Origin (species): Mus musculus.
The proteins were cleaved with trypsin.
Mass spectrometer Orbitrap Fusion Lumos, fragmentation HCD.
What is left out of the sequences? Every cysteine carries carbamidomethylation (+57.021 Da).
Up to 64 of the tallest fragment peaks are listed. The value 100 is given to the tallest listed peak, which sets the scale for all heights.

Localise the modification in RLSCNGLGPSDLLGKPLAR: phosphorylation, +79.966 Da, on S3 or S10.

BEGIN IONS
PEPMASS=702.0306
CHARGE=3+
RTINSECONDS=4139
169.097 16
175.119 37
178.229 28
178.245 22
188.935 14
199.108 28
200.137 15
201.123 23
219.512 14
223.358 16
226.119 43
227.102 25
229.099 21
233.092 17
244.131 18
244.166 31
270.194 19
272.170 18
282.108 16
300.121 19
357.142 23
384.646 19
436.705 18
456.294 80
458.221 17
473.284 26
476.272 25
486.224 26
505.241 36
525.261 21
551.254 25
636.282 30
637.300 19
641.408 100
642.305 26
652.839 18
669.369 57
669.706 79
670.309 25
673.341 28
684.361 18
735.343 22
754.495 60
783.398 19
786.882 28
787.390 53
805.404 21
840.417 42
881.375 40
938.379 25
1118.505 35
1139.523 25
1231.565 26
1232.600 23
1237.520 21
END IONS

The modification is on S3: RLS(ph)CNGLGPSDLLGKPLAR. The modification must be on S3, not on S10, to fit b6^2+ at 384.646, b7 at 881.375 and b8 at 938.379.

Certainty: confident
Fragment assignments: {"y6": 641.41, "y4": 456.29, "precursor-H3PO4^3+ M+1": 669.71, "y7": 754.50, "precursor-H3PO4^3+": 669.37, "b8-H3PO4": 840.42, "b7": 881.38, "y1": 175.12, "b6-H3PO4": 670.31, "b8": 938.38, "b11-H3PO4": 1139.52, "internal GPSD": 357.14, "b11": 1237.52, "b6^2+": 384.65, "internal PSD": 300.12, "b7-H3PO4": 783.40, "b2": 270.19, "internal PSD-H2O": 282.11}